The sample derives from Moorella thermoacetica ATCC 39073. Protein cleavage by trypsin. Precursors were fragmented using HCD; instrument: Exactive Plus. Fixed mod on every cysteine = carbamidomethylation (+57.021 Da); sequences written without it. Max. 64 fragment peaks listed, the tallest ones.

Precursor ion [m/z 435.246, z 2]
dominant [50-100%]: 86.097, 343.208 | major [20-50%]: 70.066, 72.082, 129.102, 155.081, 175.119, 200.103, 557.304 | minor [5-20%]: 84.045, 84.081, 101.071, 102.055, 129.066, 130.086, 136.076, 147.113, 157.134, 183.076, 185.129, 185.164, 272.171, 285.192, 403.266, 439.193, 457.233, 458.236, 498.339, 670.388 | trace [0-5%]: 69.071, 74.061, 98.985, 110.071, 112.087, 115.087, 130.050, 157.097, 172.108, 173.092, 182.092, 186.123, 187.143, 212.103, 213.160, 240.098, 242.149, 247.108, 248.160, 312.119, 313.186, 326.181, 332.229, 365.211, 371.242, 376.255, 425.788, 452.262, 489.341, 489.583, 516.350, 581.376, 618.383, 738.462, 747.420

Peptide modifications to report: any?
No reportable modification.

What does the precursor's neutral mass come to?
By the relation M = (m/z − 1.00728) × 2, M is 868.477 Da.

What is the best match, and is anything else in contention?
AGAIVDPAR - 0.99

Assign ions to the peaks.
70.066 imm. P; 72.082 imm. V; 86.097 imm. L/I; 101.071 a2; 112.087 imm. R-NH3; 129.066 b2; 157.134 AI-CO internal; 172.108 a3; 175.119 y1; 182.092 b3-H2O; 185.129 AI internal; 185.164 IV-CO internal; 200.103 b3; 213.160 IV internal; 242.149 GAI internal; 285.192 a4; 313.186 b4; 326.181 y3-NH3; 343.208 y3; 458.236 y4; 557.304 y5; 670.388 y6

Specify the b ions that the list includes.
b2, b3 and b4.

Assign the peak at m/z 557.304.
m/z 557.304 = y5; the last 5 residues (VDPAR), charge 1+.

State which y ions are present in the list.
y1, y3, y4, y5 and y6.